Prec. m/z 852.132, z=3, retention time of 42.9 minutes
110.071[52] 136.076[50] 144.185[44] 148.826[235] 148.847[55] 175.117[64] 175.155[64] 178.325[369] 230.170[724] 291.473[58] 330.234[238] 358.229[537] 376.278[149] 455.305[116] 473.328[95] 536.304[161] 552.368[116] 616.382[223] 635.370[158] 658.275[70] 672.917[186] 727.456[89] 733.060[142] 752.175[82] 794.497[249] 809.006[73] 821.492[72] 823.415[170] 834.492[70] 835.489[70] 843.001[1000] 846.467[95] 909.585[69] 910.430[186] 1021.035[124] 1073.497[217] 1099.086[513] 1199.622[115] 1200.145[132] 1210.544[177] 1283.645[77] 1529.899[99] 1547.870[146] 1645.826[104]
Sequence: [TMT6plex]-QPPK[TMT6plex]PPQIHYC[Carbamidomethyl]DVC[Carbamidomethyl]K[TMT6plex]
Match probability: 0.99
Lower-ranked matches: none
Mods: a TMT 6/10/11-plex tag on the N-terminus, a TMT 6/10/11-plex tag on K4, carbamidomethylation on C11, carbamidomethylation on C14 and a TMT 6/10/11-plex tag on K15
Share of listed intensity explained: 56%
Bonds covered: 9 of 14
Organism: Homo sapiens
Assigned peaks:
immonium H	110.071
immonium Y	136.076
intact tag	230.170
a1	330.234
b1	358.229
y1	376.278
b4²⁺	455.305
y2	536.304
int. PPK[TMT6plex]	552.368
b7²⁺	616.382
y3	635.370
b8²⁺	672.917
y14³⁺	733.060
y11²⁺	823.415
precursor-NH3³⁺	846.467
b4	909.585
y5	910.430
y6	1073.497
y14²⁺	1099.086
y7	1210.544
y11	1645.826

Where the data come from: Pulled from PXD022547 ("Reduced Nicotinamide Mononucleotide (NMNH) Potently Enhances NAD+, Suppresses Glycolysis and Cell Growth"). The sample was obtained from Homo sapiens. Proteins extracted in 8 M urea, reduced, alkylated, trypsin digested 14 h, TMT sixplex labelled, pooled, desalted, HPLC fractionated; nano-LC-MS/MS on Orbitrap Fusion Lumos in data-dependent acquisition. Sample details: material: cultured cells. Digest: trypsin. Fragment spectra were generated by HCD and measured on Orbitrap Fusion Lumos.